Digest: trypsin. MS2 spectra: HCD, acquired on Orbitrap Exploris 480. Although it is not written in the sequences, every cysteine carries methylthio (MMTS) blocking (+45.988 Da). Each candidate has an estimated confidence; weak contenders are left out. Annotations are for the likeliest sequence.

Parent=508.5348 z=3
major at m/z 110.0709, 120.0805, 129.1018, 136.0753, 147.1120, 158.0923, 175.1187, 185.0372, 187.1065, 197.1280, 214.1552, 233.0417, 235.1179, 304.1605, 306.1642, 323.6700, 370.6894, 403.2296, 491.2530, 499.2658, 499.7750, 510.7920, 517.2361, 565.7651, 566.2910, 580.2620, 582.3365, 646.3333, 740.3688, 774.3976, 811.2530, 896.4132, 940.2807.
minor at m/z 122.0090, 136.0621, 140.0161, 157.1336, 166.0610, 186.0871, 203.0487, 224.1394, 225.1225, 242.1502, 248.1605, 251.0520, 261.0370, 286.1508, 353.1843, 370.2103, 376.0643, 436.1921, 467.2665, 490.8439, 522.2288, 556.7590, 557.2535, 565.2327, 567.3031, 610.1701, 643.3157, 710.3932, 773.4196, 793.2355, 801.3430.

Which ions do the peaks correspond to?
ion	m/z
y1	175.1187
y2	304.1605
y3	403.2296
y4	566.2910
y7	896.4132
y8^2	517.2361
y9^2	565.7651
y1-NH3	158.0923
y2-H2O	286.1508
y9-H2O^2	556.7590
y9-NH3^2	557.2535
b2-H2O	261.0370
b3-H2O	376.0643
b5-H2O	610.1701
b7-H2O	811.2530
b8-H2O	940.2807
a2	251.0520
internal PH	235.1179
internal PHSN	436.1921
internal PHSNE	565.2327
H immonium	110.0709
Y immonium	136.0753

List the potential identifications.
1) ECDPHSNEYVER [very strong, 99%]